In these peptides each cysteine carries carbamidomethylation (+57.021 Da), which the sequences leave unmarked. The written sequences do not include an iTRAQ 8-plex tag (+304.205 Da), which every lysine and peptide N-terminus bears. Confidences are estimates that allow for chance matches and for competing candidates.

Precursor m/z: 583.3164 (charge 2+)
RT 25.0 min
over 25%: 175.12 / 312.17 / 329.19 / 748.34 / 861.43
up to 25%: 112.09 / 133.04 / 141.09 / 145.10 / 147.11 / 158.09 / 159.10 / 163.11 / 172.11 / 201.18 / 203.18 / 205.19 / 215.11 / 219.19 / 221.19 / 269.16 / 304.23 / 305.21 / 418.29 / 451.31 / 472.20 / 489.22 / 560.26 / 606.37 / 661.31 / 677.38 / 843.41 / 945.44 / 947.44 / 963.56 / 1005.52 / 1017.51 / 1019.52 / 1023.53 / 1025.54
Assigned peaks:
748.34,y7
312.17,y3-NH3
175.12,y1
329.19,y3
418.29,b1
133.04,immonium C(cam)
661.31,y6
560.26,y5
158.09,y1-NH3
489.22,y4
472.20,y4-NH3
112.09,immonium R-NH3
215.11,y2-NH3
606.37,b3
Match: LSTACPGR [99%]
Mods: only the fixed ones
Molecular formula: C41[13C]7H84N15[15N]O15S
Mass error: -3.9 ppm
From protein: Exportin-2 (CSE1L, A0A8C2SFR4)
Residues: 984-991
Taxon: Capra hircus
Order not shown by the fragments: P6-G7

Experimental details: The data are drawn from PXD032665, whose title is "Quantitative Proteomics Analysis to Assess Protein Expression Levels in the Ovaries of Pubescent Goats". The material is from Capra hircus. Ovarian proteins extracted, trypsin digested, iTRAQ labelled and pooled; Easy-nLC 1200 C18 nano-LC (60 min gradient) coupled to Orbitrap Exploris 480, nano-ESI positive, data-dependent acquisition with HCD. Experimental condition: strain: Anhui white goat; material: ovary; itraq mix: prepubertal and pubertal ovaries. Enzymatic digestion was performed using trypsin.